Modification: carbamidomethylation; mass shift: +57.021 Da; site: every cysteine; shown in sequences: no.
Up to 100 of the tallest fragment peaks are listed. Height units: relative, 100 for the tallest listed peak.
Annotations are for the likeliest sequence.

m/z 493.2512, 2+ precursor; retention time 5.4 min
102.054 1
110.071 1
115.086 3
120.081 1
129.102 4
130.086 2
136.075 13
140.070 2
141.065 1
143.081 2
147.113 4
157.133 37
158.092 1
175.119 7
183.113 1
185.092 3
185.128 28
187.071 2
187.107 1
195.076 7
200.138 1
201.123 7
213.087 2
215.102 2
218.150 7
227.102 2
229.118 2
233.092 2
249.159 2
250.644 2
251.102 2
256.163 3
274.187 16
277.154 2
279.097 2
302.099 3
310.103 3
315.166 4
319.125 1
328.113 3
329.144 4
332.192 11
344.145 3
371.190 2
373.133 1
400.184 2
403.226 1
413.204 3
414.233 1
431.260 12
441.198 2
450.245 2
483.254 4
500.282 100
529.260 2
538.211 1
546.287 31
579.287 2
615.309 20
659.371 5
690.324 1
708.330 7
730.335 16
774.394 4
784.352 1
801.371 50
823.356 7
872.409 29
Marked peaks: 500.282: y4 | 801.371: y7 | 157.133: a2 | 872.409: y8 | 185.128: b2 | 615.309: y5 | 730.335: y6 | 274.187: y2 | 201.123: int. EV-CO | 175.119: y1 | 483.254: y4-NH3 | 256.163: b3 | 302.099: int. ADD | 328.113: int. DDP | 185.092: int. DP-CO | 115.086: int. AA-CO | 143.081: int. AA | 187.071: int. AD | 213.087: int. DP | 227.102: int. PE | 250.644: y4²⁺ | 229.118: int. EV | 371.190: b4 | 441.198: int. DPEV | 158.092: y1-NH3 | 373.133: int. AADD | 102.054: imm(E) | 784.352: y7-NH3 | 403.226: y3
Top candidate: LAADDPEVR [secure, 99%]
Modifications: none; Theoretical neutral mass: 984.4876 Da; Intensity explained: 68%; Bonds covered: 8 of 8; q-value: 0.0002; Stretches of unproven order: none

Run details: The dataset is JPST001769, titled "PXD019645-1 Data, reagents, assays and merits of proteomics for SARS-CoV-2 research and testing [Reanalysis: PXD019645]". Digestion protease: trypsin. Spectra from Orbitrap Fusion Lumos.